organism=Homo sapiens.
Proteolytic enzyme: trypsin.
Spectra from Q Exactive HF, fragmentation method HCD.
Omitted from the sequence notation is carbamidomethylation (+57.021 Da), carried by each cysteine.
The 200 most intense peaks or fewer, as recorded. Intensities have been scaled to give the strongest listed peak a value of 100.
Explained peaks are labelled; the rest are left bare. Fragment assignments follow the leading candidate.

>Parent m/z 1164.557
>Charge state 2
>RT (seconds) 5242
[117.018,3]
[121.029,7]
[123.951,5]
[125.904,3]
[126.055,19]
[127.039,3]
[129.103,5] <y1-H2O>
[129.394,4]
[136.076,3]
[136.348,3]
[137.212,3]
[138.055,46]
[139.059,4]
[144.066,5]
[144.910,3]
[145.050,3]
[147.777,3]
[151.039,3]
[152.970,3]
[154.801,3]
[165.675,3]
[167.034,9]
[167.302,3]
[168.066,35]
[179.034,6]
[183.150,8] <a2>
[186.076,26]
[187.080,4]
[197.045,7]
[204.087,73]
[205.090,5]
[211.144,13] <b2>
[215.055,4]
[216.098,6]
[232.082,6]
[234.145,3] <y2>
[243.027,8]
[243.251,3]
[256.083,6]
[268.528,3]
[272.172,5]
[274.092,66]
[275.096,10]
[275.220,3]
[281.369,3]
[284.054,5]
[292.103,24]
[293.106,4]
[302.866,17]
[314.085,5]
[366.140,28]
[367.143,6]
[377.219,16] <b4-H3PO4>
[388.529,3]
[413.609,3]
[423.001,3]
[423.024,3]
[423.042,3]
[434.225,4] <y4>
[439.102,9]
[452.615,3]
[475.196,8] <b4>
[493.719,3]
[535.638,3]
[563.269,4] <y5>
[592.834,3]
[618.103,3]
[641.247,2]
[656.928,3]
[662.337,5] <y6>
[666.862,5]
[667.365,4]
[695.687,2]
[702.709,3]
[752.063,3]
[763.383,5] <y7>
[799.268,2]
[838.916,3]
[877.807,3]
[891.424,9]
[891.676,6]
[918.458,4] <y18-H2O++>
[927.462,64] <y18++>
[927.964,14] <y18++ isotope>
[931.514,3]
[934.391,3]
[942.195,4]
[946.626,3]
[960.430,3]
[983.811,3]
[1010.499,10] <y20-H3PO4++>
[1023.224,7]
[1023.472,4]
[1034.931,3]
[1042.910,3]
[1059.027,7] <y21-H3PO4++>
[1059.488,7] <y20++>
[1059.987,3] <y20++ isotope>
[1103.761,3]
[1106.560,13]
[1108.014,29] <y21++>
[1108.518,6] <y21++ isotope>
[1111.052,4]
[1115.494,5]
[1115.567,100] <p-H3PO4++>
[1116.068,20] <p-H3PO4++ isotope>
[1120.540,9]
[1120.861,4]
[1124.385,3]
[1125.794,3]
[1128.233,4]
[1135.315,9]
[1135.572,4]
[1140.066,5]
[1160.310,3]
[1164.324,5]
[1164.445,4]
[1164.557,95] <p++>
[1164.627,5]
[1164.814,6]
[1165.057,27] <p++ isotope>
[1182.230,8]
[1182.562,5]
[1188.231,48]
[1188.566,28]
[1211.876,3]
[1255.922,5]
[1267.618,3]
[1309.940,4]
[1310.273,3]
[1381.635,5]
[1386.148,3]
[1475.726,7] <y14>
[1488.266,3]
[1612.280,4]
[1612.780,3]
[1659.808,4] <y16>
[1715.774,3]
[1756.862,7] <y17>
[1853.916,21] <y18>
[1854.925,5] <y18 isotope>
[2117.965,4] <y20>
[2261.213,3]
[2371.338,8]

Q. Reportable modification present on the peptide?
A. Yes. The peptide carries the following: phosphorylation on S4.

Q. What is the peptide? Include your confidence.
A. LPPS(+79.97)PPPSPASEQTVTVEEASK
Match confidence: 0.99

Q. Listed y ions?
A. y2, y4, y5, y6, y7, y14, y16, y17, y18, y20 and y21.

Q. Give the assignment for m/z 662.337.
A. Peak m/z 662.337 -> y6: the last 6 residues (VEEASK), charge 1+.